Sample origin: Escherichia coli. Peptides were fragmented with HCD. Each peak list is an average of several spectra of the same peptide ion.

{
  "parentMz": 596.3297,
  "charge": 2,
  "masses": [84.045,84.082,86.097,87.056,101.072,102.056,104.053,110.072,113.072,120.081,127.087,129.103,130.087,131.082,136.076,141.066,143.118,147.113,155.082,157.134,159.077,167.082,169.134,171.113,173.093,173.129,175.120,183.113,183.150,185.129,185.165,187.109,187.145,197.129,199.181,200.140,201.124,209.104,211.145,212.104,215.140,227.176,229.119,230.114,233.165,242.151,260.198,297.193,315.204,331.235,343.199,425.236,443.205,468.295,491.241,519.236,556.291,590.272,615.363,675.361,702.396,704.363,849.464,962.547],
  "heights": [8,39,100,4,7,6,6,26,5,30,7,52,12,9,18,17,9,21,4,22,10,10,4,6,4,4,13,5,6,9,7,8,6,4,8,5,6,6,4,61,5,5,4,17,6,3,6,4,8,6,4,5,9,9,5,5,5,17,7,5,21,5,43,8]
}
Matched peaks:
147.113 → y1
260.198 → y2
331.235 → y3
468.295 → y4
615.363 → y5
702.396 → y6
849.464 → y7
425.236 → y7^2+
962.547 → y8
159.077 → b2
230.114 → b3
343.199 → b4
129.103 → y1-H2O
130.087 → y1-NH3
141.066 → b2-H2O
212.104 → b3-H2O
131.082 → a2
315.204 → a4
155.082 → internal TA-H2O
157.134 → internal AI-CO
173.093 → internal TA
185.129 → internal AI
209.104 → internal HA
443.205 → internal SFHA
519.236 → internal FSFH
84.082 → K-NH3 immonium
86.097 → L/I immonium
110.072 → H immonium
120.081 → F immonium
Peptide candidates:
1) GTAIFSFHAIK [99%]
Molecular formula: C57H86N14O14
Protein match: UDP-4-amino-4-deoxy-L-arabinose--oxoglutarate aminotransferase (arnB, P77690)
Position in protein: 178-188
Taxon: Escherichia coli
Order taken from the database: G1-T2